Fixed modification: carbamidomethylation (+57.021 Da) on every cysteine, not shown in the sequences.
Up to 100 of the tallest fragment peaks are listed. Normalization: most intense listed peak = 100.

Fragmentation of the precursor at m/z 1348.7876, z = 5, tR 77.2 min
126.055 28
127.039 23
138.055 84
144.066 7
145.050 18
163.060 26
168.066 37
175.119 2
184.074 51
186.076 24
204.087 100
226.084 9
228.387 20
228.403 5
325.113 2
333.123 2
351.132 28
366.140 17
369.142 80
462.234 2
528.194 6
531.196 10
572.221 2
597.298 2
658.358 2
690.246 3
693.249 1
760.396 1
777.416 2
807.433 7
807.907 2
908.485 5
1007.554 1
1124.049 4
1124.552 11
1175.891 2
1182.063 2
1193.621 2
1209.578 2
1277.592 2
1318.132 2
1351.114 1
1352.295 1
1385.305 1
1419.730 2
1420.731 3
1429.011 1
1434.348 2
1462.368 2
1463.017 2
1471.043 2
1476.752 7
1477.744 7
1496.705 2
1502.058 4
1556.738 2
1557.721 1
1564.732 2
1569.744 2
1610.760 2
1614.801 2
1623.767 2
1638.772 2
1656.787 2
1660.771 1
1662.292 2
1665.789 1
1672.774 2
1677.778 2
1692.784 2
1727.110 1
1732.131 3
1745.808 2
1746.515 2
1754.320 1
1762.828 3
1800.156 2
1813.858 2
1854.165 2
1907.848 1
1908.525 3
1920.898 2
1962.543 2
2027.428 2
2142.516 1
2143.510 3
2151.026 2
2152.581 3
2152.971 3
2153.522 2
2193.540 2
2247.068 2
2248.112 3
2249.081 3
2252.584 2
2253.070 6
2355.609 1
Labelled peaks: none
Call: not identified
Precursor neutral mass: 6738.902 Da

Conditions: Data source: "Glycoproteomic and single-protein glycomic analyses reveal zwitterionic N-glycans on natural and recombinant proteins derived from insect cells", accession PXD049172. The study's record names Spodoptera frugiperda and Trichoplusia ni. Sample conditions: strain: Sf9; material: whole cell lysate; medium: IPL-41 medium without additives; time: 4 days; extract: tryptic glycopeptides, IP-HILIC enriched; fraction: IP-HILIC fraction 35. Cleavage enzyme: trypsin. The spectra were recorded on Orbitrap Exploris 480.